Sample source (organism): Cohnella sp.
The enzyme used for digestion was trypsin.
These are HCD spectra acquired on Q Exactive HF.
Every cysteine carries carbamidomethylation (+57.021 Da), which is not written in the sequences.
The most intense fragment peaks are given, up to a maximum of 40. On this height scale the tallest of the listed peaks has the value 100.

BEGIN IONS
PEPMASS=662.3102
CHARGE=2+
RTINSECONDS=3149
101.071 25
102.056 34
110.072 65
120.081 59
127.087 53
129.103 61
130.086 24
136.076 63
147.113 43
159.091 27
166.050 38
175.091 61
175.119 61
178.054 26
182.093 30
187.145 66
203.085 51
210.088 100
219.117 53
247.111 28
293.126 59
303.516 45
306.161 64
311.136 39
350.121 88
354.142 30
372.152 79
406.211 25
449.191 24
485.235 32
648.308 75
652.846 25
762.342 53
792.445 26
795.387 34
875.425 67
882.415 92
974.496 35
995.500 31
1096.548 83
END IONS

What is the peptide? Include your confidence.
- AMM[+15.9949]VLNYLHTD (99%)

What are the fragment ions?
372.152 y3; 485.235 y4; 762.342 y6; 875.425 y7; 974.496 y8; 203.085 b2; 350.121 b3; 449.191 b4; 354.142 y3-H2O; 175.091 a2; 110.072 immonium H; 136.076 immonium Y

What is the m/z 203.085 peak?
m/z 203.085 = b2; the first 2 residues (AM), charge 1+.

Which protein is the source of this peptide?
Putative aldouronate transport system substrate-binding protein (DFP98_115177, A0A3D9JN80, Cohnella phaseoli), residues 380 to 390; the same sequence is also encoded elsewhere (other genes: 1).

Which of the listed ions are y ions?
y3, y4, y6, y7 and y8.

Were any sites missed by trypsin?
Missed sites: 0.